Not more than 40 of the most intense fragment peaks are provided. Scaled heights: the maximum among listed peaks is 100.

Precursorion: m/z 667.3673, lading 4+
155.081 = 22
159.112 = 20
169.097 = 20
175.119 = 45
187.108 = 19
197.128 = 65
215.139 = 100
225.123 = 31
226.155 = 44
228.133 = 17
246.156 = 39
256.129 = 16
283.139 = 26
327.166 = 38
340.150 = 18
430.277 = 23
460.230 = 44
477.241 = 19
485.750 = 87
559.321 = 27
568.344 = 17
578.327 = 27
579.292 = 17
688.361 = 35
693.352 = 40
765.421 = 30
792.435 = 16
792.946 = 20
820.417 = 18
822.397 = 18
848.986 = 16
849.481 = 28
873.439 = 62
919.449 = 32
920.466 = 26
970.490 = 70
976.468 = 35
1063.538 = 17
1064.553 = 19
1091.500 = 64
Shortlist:
1. PAPKPEAEPVLKPSAALPGQEELAAR (confidence 0.90)
Modifications: none; Elemental formula: C119H196N32O37; Calculated mass: 2665.4439 Da; Bond coverage: 10 of 25; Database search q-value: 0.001; Taxon: Ruegeria pomeroyi
Ion assignments: {"169.097": "b2", "175.119": "y1", "246.156": "y2", "256.129": "internal-PSA", "283.139": "internal-PGQ", "327.166": "internal-PSAA", "430.277": "y4", "477.241": "y9-17^2", "485.750": "y9^2", "559.321": "y5", "688.361": "y6", "792.435": "b16^2", "820.417": "b8", "848.986": "b17^2", "849.481": "b17^2 M+1", "873.439": "y8", "970.490": "y9"}

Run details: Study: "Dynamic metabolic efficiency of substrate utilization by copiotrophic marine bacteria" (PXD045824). Species in the dataset: Alteromonas macleodii and Ruegeria pomeroyi DSS-3. Cleaved with trypsin. The instrument used was Orbitrap Fusion.